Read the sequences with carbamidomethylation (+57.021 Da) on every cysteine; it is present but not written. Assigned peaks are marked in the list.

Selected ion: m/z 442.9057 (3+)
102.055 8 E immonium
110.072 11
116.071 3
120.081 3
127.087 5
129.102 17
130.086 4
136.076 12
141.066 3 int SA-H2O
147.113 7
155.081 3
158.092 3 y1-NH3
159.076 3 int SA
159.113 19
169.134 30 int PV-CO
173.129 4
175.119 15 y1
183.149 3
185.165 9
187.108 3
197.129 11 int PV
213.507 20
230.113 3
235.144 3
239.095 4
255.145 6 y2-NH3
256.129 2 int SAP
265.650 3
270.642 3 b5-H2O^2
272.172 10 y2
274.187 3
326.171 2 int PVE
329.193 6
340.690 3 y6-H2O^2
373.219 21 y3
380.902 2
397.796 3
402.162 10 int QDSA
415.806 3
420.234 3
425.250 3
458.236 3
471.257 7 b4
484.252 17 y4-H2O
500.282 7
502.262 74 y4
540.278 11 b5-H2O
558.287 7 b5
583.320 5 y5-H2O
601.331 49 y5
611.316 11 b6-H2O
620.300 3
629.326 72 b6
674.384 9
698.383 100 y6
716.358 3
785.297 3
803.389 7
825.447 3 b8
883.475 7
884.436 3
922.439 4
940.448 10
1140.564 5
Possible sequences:
1. KVQDSAPVETPR [99%]
Mods: none | Formula: C56H95N17O20 | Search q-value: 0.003 | Organism: Homo sapiens | Observed mass: 1325.695 Da | Peptide ends: one end was not made by the enzyme

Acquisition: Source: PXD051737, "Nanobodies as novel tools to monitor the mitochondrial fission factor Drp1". Organism(s): Homo sapiens. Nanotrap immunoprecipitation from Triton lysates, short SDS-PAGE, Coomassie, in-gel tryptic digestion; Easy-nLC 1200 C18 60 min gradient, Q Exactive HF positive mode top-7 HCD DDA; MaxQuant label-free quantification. Recorded for this sample: strain: HEK293; material: cell lysate pull-down (bound fraction); extract: nanotrap immunoprecipitation. The enzyme used for digestion was trypsin. Acquisition was done on Q Exactive HF. Fragment m/z values are singly charged equivalents where a charge could be assigned, and as recorded otherwise.